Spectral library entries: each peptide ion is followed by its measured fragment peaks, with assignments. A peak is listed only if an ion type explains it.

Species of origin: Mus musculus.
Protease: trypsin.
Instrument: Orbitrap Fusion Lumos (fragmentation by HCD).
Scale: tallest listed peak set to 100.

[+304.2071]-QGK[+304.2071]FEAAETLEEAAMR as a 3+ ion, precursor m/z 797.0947
[102.055,14%] <imm E>
[175.119,91%] <y1>
[305.215,49%] <cleaved tag>
[377.197,14%] <y3>
[405.278,26%] <a1>
[433.274,68%] <b1>
[448.235,100%] <y4>
[461.804,27%] <b3++>
[490.294,18%] <b2>
[535.338,15%] <b4++>
[577.279,58%] <y5>
[599.858,58%] <b5++>
[635.378,50%] <b6++>
[670.894,38%] <b7++>
[706.320,24%] <y6>
[735.417,45%] <b8++>
[776.934,15%] <b9-H2O++>
[785.943,51%] <b9++>
[791.094,25%] <parent-H2O+++>
[819.405,45%] <y7>
[842.484,26%] <b10++>
[907.004,29%] <b11++>
[920.453,61%] <y8>
[950.494,15%] <y14++>
[971.526,35%] <b12++>
[979.008,66%] <y15++>
[1049.487,46%] <y9>
[1120.530,68%] <y10>
[1191.567,95%] <y11>
[1320.608,50%] <y12>
[1467.686,50%] <y13>
Certainty: firm, 99%

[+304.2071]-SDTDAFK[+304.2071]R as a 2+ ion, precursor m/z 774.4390
[175.119,24%] <y1>
[305.215,9%] <cleaved tag>
[392.247,7%] <b1>
[413.268,21%] <y4++>
[507.274,23%] <b2>
[521.306,20%] <y6++>
[607.421,5%] <y2>
[687.379,4%] <b7++>
[723.350,35%] <b4>
[754.490,5%] <y3>
[765.433,22%] <parent-H2O++>
[765.926,49%] <parent-NH3++>
[794.383,6%] <b5>
[808.502,9%] <y4-NH3>
[825.528,100%] <y4>
[923.530,4%] <y5-NH3>
[940.554,7%] <y5>
[941.454,8%] <b6>
[1024.582,5%] <y6-NH3>
[1041.604,54%] <y6>
[1139.601,3%] <y7-NH3>
[1156.634,8%] <y7>
Certainty: firm, 99%

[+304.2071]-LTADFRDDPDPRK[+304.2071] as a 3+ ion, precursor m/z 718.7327
[254.161,10%] <internal PR>
[305.214,4%] <cleaved tag>
[344.227,3%] <y3-NH3++>
[352.741,100%] <y3++>
[390.304,1%] <a1>
[418.299,3%] <b1>
[419.204,1%] <internal DFR>
[451.320,9%] <y1>
[458.780,8%] <y5++>
[519.347,1%] <b2>
[534.231,10%] <internal DFRD>
[562.307,2%] <b7++>
[590.388,1%] <b3>
[619.821,10%] <b8++>
[687.449,5%] <y3-NH3>
[704.474,56%] <y3>
[705.410,14%] <b4>
[713.061,1%] <parent-NH3+++>
[713.391,2%] <parent-NH3+++ iso1>
[725.392,4%] <y9++>
[916.554,3%] <y5>
[1123.609,3%] <b7>
[1221.610,2%] <b8-NH3>
[1238.635,18%] <b8>
[1450.715,17%] <b10>
[1451.717,18%] <b10 iso1>
Certainty: firm, 99%